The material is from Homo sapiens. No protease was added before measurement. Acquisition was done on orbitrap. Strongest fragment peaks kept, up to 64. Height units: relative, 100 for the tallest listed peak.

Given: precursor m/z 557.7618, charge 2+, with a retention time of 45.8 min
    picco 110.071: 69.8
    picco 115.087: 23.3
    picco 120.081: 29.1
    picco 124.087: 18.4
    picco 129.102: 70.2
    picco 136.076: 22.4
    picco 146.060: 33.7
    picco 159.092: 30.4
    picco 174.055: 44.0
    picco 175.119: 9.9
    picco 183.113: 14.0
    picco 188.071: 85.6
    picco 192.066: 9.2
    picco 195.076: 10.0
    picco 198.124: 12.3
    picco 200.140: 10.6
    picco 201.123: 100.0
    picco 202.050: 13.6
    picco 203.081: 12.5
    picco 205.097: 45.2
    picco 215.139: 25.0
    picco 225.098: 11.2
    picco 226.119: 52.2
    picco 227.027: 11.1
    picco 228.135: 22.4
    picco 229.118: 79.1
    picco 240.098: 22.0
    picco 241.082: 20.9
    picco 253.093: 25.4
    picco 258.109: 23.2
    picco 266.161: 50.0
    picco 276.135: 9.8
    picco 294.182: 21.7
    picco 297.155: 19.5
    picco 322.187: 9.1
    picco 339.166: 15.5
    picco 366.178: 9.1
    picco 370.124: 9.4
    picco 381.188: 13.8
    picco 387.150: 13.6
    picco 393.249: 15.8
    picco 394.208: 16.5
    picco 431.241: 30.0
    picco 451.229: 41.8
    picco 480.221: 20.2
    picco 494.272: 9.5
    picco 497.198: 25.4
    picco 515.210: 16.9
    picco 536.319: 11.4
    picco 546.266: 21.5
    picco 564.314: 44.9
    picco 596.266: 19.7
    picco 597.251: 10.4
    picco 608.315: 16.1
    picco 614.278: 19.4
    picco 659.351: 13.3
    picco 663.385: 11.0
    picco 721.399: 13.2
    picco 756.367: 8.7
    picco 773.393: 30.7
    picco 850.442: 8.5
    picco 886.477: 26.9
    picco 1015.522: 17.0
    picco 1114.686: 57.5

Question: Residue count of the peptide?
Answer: Length: 9 residues.

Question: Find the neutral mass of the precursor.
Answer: Neutral mass: 1113.509 Da; formula: (m/z − 1.00728) × 2.

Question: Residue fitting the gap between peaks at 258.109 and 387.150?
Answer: With a residue mass of 129.043, glutamate (E) matches the gap of 129.041.

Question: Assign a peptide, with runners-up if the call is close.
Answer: QEEQVPQAW (prob. 0.99)

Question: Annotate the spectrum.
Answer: 205.10: y1+ | 159.09: imm(W) | 497.20: b4-H2O+ | 258.11: b2+ | 240.10: b2-H2O+ | 241.08: b2-NH3+ | 596.27: b5-H2O+ | 614.28: b5+ | 515.21: b4+ | 387.15: b3+ | 597.25: b5-NH3+ | 276.14: y2+ | 370.12: b3-NH3+
Likely co-fragmented peptide: VEINIDHKF/2 at m/z 557.80, with 229.12: b2+ | 294.18: y2+ | 431.24: y3+ | 546.27: y4+ | 659.35: y5+ | 773.39: y6+ | 886.48: y7+ | 1015.52: y8+